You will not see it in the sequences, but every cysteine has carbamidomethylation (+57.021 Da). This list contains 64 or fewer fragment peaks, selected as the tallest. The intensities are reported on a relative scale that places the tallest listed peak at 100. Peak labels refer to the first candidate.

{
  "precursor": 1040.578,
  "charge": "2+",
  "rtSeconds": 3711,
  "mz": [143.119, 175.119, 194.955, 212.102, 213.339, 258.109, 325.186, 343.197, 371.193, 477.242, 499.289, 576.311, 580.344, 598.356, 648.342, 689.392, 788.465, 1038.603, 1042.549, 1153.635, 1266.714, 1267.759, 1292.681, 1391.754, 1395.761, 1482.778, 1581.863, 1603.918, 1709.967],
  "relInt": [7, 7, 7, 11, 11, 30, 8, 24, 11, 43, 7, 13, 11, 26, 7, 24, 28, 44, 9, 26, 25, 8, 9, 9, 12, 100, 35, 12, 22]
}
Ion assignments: 175.119 is y1, 258.109 is b3, 343.197 is a4, 371.193 is b4, 477.242 is y5, 499.289 is b5, 576.311 is y6, 580.344 is b6-H2O, 598.356 is b6, 689.392 is y7, 788.465 is y8, 1038.603 is y10, 1042.549 is b10, 1153.635 is y11, 1266.714 is y12, 1292.681 is b12, 1391.754 is b13, 1395.761 is y13, 1482.778 is y14, 1581.863 is y15, 1603.918 is b15, 1709.967 is y16
Best hit: EAGIKVSEIDHIVLVGGSTR 99%
Mods: none; Calculated mass: 2079.1324 Da; Share of listed intensity explained: 90%; Cleavages seen: 13 of 19; Neutral mass: 2079.141 Da

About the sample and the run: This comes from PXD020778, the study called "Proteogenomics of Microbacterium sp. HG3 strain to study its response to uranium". Sample organism: Microbacterium sp. The sample: strain: HG3. Proteins were subjected to digestion with trypsin. Spectrometer: Q Exactive HF.